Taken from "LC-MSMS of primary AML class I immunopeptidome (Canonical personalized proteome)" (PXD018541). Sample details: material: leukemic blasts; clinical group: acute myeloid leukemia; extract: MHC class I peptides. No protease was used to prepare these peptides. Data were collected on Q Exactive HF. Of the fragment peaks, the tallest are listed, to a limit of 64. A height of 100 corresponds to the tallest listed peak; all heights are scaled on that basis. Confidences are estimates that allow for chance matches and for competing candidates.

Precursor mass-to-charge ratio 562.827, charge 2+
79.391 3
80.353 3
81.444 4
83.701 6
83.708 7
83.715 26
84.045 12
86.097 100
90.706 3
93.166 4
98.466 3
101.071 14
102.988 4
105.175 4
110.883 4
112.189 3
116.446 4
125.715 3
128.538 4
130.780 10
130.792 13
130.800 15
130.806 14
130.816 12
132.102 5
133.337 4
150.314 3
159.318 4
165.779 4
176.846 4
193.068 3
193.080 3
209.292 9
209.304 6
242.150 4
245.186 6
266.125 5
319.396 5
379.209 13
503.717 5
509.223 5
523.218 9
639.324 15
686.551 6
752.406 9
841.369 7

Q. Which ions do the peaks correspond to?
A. 132.102 is y1, 245.186 is y2, 266.125 is b2, 379.209 is b3, 639.324 is b5, 752.406 is b6, 101.071 is a1, 242.150 is internal IQ, 84.045 is imm. Q-NH3, 86.097 is imm. L/I

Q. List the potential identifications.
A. QHLPYIQIL 95%

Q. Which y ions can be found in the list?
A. y1 and y2.

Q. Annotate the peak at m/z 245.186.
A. The peak at m/z 245.186 comes from y2, that is, the last 2 residues (IL), charge 1+.

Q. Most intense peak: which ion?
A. m/z 86.097 represents imm. L/I, namely the immonium ion of leucine or isoleucine.

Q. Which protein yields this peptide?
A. Inositol polyphosphate 5-phosphatase K (INPP5K, Q9BT40), residues 105 to 113.